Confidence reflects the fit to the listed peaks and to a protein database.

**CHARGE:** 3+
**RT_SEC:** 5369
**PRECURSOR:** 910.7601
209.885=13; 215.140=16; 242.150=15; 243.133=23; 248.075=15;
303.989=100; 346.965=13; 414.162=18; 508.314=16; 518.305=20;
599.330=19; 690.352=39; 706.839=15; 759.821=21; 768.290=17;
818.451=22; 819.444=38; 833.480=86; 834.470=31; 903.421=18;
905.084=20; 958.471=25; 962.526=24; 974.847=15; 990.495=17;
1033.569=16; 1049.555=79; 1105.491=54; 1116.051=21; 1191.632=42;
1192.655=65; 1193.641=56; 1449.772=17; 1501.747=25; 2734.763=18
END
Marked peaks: y4 (508.314), y7 (833.480), y8 (962.526), y9 (1049.555), b5 (518.305), b10 (1105.491), b14²⁺ (759.821), parent-NH3³⁺ (905.084), int. PSDN (414.162)
Assignment: VPLAHPEDMDPSDNYSEPIDTIFK (very likely)
Modified residues: none
Formula: C121H180N28O42S
Precursor mass error: +2.0 ppm
Bond coverage: 7 of 23
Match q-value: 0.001
Source protein: Rho GTPase-activating protein 5 (ARHGAP5, E1BM23)
Species: Bos taurus
Measured neutral mass: 2729.258 Da
Order not fixed by the main ion series: V1-H5, P6-D10, P11-N14, P18-D20, T21-K24

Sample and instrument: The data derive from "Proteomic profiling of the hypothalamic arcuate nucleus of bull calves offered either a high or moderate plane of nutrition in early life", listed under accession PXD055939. The sample under study is from Bos taurus. Experimental condition: material: hypothalamic arcuate nucleus. Digestion protease: trypsin. MS instrument: Q Exactive HF | fragmentation: HCD.